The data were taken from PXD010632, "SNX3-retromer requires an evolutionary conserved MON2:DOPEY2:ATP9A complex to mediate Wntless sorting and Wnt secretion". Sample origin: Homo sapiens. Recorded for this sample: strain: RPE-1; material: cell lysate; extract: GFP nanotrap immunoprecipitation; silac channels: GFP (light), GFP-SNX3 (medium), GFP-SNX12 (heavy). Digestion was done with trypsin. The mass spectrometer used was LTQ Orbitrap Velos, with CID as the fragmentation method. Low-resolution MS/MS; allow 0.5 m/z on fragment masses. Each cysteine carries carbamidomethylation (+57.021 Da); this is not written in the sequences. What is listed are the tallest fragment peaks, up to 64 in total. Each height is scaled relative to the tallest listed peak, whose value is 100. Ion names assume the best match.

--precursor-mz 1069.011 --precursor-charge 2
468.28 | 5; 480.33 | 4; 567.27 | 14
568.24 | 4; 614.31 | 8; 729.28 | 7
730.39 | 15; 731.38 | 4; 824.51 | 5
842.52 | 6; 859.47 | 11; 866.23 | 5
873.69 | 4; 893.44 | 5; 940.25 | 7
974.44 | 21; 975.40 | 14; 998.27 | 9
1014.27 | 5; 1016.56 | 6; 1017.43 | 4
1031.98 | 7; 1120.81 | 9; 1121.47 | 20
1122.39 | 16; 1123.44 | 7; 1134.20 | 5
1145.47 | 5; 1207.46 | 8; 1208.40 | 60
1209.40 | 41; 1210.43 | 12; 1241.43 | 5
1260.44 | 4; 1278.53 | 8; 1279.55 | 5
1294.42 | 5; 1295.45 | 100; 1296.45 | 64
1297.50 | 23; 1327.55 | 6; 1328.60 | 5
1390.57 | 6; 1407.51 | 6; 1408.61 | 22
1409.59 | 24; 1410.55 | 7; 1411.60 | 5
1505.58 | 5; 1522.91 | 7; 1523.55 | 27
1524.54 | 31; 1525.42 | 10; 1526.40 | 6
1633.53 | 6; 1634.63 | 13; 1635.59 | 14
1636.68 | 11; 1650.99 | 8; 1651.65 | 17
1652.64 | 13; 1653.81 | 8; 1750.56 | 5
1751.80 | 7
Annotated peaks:
y4: 480.33
y5 +S: 567.27
y6 +Y: 730.39
y7 +E: 859.47
y8 +D: 974.44
y9 +F: 1121.47
y10 +S: 1208.40
y11 +S: 1295.45
y12 +L: 1408.61
y13 +D: 1523.55
y14 +Q: 1651.65
b6: 614.31
b7 +D: 729.28
b10 +LSS: 1016.56
b12 +FD: 1278.53
b13 +E: 1407.51
y13-H2O: 1505.58
y14-NH3: 1634.63
b5-H2O: 468.28
b8-H2O: 824.51
b10-H2O: 998.27
b11-H2O: 1145.47
b12-H2O: 1260.44
y5 13C: 568.24
y6 13C: 731.38
y8 13C: 975.40
b10 13C: 1017.43
y9 13C: 1122.39
y10 13C: 1209.40
b12 13C: 1279.55
y11 13C: 1296.45
y12 13C: 1409.59
y13 13C: 1524.54
y14-NH3 13C: 1635.59
y14 13C: 1652.64
Candidate sequences:
* LGESVQDLSSFDEYSSELK(+4), secure, 99%
Calculated mass: 2136.0048 Da; Intensity explained: 75%; Backbone bonds with an ion: 11 of 18; Source protein: V-type proton ATPase subunit H (ATP6V1H, Q9UI12); Position in protein: 342-360; Neutral mass: 2136.007 Da; Stretches of unproven order: L1-V5, S16-K19